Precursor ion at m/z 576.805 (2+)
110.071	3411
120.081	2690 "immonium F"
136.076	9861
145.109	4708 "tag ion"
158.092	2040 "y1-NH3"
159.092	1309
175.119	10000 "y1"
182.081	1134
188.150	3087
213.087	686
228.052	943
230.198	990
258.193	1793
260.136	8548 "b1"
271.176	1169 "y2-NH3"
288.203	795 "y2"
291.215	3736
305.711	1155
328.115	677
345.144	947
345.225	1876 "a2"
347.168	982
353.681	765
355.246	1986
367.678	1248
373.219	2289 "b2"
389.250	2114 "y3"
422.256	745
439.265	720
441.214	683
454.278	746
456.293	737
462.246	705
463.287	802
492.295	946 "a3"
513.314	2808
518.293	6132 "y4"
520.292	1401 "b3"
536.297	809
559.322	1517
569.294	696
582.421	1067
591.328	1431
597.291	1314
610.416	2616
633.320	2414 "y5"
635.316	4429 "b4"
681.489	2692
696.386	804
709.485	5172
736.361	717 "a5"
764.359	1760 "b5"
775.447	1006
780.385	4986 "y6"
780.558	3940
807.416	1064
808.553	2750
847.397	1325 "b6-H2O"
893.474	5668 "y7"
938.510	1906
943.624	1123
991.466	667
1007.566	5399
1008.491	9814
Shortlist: {"[+144.1021]-DIFDETLR": "99%"}
Monoisotopic mass: 1151.5944 Da
Share of listed intensity explained: 43%
Cleavages seen: 7 of 7
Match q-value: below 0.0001
Protein: Coiled-coil domain-containing protein 39 (Ccdc39, Q9D5Y1)
Location: 338-345
Order not fixed by the main ion series: none

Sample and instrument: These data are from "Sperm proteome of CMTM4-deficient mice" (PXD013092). Sampled organism(s): Mus musculus. Sample conditions: material: sperm; itraq mix: Cmtm4 knockout and wild type. enzyme=trypsin. Data were collected on Q Exactive.